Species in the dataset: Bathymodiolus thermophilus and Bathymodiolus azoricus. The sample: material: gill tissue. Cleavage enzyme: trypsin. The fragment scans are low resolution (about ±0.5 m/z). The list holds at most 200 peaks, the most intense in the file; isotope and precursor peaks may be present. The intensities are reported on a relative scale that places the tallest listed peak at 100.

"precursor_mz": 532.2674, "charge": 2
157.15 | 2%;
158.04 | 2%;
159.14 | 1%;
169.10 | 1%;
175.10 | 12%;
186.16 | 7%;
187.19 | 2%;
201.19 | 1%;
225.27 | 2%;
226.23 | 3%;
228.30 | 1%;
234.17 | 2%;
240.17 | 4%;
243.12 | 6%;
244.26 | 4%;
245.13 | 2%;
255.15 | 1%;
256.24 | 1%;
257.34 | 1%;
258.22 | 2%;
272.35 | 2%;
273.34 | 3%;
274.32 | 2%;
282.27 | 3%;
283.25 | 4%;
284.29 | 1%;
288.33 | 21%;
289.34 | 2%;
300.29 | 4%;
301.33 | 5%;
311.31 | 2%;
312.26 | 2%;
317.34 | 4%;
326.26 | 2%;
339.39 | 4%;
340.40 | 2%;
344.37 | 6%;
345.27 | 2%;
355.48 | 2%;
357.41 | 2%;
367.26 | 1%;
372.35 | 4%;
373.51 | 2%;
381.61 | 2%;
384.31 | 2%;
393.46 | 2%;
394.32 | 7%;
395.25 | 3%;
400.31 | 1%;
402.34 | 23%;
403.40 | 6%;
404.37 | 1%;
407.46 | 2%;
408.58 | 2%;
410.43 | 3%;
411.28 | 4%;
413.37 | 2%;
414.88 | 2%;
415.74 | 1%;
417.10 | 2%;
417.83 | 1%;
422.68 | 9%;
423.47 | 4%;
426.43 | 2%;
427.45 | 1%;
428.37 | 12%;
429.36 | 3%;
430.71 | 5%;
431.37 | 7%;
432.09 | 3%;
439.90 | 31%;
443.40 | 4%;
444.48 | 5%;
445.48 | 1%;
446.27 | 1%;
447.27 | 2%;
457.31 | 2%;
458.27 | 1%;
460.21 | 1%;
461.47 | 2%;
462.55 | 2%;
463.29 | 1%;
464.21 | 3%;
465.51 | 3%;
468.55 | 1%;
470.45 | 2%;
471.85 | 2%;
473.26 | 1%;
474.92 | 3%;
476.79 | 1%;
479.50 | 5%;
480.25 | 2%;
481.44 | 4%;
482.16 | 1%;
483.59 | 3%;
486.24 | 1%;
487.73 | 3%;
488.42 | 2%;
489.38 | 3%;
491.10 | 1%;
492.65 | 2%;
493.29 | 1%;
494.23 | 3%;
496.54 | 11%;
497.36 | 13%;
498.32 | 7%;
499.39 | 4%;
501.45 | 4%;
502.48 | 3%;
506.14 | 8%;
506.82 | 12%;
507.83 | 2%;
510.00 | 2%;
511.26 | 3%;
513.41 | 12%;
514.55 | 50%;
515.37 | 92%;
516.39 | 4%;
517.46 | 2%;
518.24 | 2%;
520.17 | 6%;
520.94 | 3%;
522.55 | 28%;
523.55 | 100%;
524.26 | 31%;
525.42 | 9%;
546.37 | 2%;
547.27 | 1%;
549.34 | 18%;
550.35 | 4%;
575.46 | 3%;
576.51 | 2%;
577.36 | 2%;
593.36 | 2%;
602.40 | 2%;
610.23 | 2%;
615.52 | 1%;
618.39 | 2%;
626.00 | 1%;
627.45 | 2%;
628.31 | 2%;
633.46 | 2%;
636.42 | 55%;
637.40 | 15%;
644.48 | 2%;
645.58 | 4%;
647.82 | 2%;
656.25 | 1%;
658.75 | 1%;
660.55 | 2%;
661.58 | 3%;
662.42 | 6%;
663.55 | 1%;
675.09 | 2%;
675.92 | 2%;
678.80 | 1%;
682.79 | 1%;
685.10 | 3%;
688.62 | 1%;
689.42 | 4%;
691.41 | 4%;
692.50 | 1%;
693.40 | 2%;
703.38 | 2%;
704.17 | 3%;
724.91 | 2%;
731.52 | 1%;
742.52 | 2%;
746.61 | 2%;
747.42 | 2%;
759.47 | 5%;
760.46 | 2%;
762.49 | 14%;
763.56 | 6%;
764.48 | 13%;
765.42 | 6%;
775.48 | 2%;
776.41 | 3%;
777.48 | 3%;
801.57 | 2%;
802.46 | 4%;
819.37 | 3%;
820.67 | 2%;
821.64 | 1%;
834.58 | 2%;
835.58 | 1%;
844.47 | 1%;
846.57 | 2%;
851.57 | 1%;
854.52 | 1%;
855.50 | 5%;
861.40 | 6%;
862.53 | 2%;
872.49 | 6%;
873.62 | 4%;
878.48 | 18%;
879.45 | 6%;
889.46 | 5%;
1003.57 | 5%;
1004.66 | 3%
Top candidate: ANNQSFNIR
Confidence in the match: almost certain
Other contenders: none close
Mods: none; Calculated mass: 1062.5207 Da; Precursor error: -0.4 ppm; Share of listed intensity explained: 45%; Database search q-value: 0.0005; Measured neutral mass: 1062.520 Da; Order taken from the database: A1-N2
Assigned peaks:
| m/z | ion |
|---|---|
| 523.55 | prec-H2O++ |
| 515.37 | b5 |
| 636.42 | y5 |
| 439.90 | y7++ |
| 402.34 | y3 |
| 288.33 | y2 |
| 549.34 | y4 |
| 878.48 | y7 |
| 637.40 | y5 M+1 |
| 764.48 | y6 |
| 428.37 | b4 |
| 175.10 | y1 |
| 186.16 | b2 |
| 662.42 | b6 |
| 765.42 | y6 M+1 |
| 872.49 | b8-NH3 |
| 403.40 | y3 M+1 |
| 879.45 | y7 M+1 |
| 889.46 | b8 |
| 300.29 | b3 |
| 411.28 | b4-NH3 |
| 516.39 | b5 M+1 |
| 283.25 | b3-NH3 |
| 550.35 | y4 M+1 |
| 873.62 | b8-NH3 M+1 |
| 282.27 | b3-H2O |
| 429.36 | b4 M+1 |
| 776.41 | b7 |
| 663.55 | b6 M+1 |